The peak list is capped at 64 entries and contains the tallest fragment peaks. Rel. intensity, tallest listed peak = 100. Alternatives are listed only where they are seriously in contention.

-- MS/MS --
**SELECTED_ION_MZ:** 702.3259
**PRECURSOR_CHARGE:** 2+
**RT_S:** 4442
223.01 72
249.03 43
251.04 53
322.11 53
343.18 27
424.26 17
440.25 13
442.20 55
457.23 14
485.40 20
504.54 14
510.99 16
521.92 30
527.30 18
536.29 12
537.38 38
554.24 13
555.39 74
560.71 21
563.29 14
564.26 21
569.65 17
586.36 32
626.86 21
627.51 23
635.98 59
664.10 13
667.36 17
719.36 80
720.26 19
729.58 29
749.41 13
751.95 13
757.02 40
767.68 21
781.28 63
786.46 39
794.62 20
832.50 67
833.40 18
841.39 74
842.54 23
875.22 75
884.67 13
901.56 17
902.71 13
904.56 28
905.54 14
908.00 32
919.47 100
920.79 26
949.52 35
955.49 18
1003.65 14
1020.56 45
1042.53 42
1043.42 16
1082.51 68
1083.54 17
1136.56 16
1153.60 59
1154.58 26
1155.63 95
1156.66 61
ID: SYAYSLRNSLDD, probability 0.99
Modifications: none | Monoisotopic mass: 1402.6365 Da | Error: +0.6 ppm | Share of listed intensity explained: 54% | Observed mass: 1402.637 Da
Peak assignments: 249.03 -> y2, 563.29 -> y5, 719.36 -> y6, 832.50 -> y7, 919.47 -> y8, 1082.51 -> y9, 1153.60 -> y10, 251.04 -> b2, 322.11 -> b3, 841.39 -> b7, 955.49 -> b8, 1042.53 -> b9, 521.92 -> b9^2, 1155.63 -> b10, 635.98 -> b11^2, 1136.56 -> y10-NH3, 554.24 -> b5-H2O, 667.36 -> b6-H2O, 223.01 -> a2, 457.23 -> a4, 720.26 -> y6 isotope, 833.40 -> y7 isotope, 842.54 -> b7 isotope, 1043.42 -> b9 isotope, 1083.54 -> y9 isotope, 1154.58 -> y10 isotope, 1156.66 -> b10 isotope

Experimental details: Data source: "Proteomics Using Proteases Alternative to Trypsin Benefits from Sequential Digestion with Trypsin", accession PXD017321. Taxonomy: Schizosaccharomyces pombe OY26. Conditions of this sample: strain: oy26; material: whole cell lysate; extract: in-gel digest with GluC. Protein cleavage by Glu-C. The instrument was LTQ Orbitrap Elite, and the fragmentation method was CID. Fragments were measured at unit resolution, so match them within 0.5 m/z.